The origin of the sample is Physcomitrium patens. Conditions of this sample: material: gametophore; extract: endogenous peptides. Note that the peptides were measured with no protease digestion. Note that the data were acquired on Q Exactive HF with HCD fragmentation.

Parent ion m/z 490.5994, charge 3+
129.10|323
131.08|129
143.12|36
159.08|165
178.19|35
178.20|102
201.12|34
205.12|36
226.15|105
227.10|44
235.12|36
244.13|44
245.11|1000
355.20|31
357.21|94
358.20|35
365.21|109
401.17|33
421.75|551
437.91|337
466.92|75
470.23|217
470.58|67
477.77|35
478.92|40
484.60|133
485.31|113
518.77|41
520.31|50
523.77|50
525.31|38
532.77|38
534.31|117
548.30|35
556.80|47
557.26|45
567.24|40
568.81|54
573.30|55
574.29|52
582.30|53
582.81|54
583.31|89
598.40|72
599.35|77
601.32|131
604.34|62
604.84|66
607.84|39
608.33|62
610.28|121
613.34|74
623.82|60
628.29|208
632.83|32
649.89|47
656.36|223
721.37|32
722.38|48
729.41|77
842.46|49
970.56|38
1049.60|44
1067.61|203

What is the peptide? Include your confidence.
1. ASPKEDIKDKIPE: 99%

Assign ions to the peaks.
{"245.11": "y2", "421.75": "y7^2+", "437.91": "y11^3+", "656.36": "y11^2+", "470.23": "internal-PKED", "628.29": "b6", "159.08": "b2", "484.60": "prec-H2O^3+", "601.32": "y5", "131.08": "a2", "610.28": "b6-H2O", "485.31": "internal-IKDK", "365.21": "y6^2+", "226.15": "internal-PK", "357.21": "internal-DIK", "583.31": "y5-H2O", "729.41": "y6", "466.92": "y12^3+", "613.34": "b11^2+", "604.84": "b11-H2O^2+ isotope", "604.34": "b11-H2O^2+", "556.80": "b10^2+", "227.10": "y2-H2O", "244.13": "internal-KD", "607.84": "y10^2+", "358.20": "y3", "355.20": "internal-PKE"}